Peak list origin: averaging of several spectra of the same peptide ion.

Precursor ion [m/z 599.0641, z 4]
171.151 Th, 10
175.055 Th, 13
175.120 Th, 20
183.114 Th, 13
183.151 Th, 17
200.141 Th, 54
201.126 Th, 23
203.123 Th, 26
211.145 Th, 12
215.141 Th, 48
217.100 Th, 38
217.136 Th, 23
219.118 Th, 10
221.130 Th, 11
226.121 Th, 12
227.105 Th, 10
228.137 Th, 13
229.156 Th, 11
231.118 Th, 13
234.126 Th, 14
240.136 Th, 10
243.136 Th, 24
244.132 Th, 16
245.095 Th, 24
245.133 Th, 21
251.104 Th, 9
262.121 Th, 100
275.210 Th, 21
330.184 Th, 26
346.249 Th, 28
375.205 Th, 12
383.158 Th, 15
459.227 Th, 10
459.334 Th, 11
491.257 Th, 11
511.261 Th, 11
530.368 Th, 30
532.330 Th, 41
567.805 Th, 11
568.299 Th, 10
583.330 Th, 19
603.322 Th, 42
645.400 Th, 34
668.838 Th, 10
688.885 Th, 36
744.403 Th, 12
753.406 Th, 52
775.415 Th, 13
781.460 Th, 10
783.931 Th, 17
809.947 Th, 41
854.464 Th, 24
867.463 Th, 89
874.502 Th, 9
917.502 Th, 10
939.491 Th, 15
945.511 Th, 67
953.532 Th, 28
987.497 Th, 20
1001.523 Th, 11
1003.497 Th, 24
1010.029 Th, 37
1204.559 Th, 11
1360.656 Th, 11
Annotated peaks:
y2 275.210
y3 346.249
y4 459.334
y5 530.368
y6 645.400
y12^2 688.885
y13^2 753.406
y14^2 809.947
y15^2 867.463
y17^2 945.511
y18^2 1010.029
b2 262.121
b3 375.205
y13-H2O^2 744.403
y18-NH3^2 1001.523
b2-NH3 245.095
a2 234.126
AK internal 200.141
LE-CO internal 215.141
NL internal 228.137
LE internal 243.136
Candidate: FNLEGVDLEFRDEALDAIAKK
Probability: 99%
Lower-ranked matches: none
Mods: none
Chemical formula: C107H169N27O35
Calculated mass: 2392.2274 Da
Bond coverage: 12 of 20
Source protein: ATP-dependent Clp protease ATP-binding subunit ClpX (clpX, P0A6H1)
Location: 341-361
Protein's organism: Escherichia coli
Order not fixed by the main ion series: F1-N2, G5-V6, F10-L15

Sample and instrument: Source species: Escherichia coli. The data were collected using HCD fragmentation.